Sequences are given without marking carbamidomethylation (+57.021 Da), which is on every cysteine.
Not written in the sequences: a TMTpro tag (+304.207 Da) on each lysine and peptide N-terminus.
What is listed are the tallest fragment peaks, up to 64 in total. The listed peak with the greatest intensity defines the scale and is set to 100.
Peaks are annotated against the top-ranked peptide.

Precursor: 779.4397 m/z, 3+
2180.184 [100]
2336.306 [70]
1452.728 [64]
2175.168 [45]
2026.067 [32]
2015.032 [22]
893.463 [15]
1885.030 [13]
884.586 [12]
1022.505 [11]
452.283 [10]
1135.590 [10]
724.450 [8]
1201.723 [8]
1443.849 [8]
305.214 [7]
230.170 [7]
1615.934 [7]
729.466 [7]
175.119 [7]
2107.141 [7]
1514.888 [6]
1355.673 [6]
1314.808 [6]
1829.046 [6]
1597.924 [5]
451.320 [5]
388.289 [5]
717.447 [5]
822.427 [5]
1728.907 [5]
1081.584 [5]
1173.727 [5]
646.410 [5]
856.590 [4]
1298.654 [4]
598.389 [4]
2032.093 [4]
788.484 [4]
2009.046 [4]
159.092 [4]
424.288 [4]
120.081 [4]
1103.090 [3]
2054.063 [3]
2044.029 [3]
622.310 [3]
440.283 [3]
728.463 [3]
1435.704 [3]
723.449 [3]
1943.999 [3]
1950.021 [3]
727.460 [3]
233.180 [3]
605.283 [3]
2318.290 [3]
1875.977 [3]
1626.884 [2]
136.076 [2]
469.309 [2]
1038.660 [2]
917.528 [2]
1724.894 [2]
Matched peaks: [(175.12, "y1 +R"), (622.31, "y4 +NWF"), (822.43, "y6 +TV"), (893.46, "y7 +A"), (1022.51, "y8 +E"), (1135.59, "y9 +L"), (1298.65, "y10 +Y"), (1355.67, "y11 +G"), (1452.73, "y12 +P"), (1885.03, "y13 +K"), (452.28, "b1 +F"), (884.59, "b2 +K"), (1038.66, "b4 +PG"), (1201.72, "b5 +Y"), (1314.81, "b6 +L"), (1443.85, "b7 +E"), (1514.89, "b8 +A"), (1615.93, "b9 +T"), (1829.05, "b11 +VN"), (605.28, "y4-NH3"), (1435.70, "y12-NH3"), (1597.92, "b9-H2O"), (424.29, "a1"), (856.59, "a2"), (1173.73, "a5"), (2336.31, "parent"), (120.08, "imm(F)"), (136.08, "imm(Y)"), (159.09, "imm(W)"), (305.21, "intact tag")]
Top hit: FKPGYLEATVNWFR
Conf.: confident
Could also be: -
Calculated mass: 2335.2974 Da; Precursor mass error: -0.1 ppm; Matched intensity: 50%; Bonds covered: 12 of 13; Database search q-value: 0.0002; Protein match: inorganic diphosphatase (Ppa2, D4A830); Protein's organism: Rattus norvegicus; Observed mass: 2335.297 Da; Stretches of unproven order: W12-F13

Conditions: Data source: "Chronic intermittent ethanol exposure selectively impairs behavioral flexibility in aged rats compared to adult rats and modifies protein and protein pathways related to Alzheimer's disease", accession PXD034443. Biological source: Rattus norvegicus. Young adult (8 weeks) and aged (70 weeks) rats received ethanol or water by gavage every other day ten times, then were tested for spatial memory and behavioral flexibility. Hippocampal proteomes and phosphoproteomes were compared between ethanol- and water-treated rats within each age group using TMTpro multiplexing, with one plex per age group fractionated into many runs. Sample conditions: material: hippocampus; time: young adult (8 weeks old at start); tmt mix: ethanol gavage and water gavage rats; fraction: 1. Cleaved with trypsin. Instrument | Q Exactive HF.